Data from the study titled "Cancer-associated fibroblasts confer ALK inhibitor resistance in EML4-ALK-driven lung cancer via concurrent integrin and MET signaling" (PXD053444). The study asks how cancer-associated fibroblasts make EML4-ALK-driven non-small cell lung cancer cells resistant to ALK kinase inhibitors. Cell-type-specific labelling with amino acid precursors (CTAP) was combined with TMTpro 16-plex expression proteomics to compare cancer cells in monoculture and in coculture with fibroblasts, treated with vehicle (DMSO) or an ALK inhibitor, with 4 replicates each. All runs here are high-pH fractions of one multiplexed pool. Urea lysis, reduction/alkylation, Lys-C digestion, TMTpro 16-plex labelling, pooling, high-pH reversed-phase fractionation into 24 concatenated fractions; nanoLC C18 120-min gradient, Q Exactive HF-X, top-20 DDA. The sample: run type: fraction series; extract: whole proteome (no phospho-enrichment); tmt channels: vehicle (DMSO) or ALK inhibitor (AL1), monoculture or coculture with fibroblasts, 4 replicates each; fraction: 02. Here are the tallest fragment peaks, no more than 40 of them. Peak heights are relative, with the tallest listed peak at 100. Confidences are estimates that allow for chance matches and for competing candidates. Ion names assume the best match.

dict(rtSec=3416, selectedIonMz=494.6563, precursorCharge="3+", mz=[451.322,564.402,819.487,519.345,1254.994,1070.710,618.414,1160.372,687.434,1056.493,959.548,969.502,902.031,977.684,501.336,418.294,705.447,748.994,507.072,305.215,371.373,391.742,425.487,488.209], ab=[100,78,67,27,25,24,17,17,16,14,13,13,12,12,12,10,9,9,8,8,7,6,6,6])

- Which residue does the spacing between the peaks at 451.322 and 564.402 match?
  The two peaks differ by 113.080; this matches leucine or isoleucine (L/I), residue mass 113.084.

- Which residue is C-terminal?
  The residue is lysine (K).

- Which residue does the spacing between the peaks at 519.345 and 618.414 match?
  The peaks are 99.069 apart, matching valine (V) with residue mass 99.068.

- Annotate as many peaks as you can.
  y1 +K(+304.21): 451.322
y2 +L: 564.402
b1 +(+304.21)-L: 418.294
b2 +T: 519.345
b3 +V: 618.414
b4 +S: 705.447
b5 +N: 819.487
b2-H2O: 501.336
b4-H2O: 687.434
whole tag: 305.215

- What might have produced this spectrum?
  * (+304.21)-LTVSNVLK(+304.21) (very high, 99%)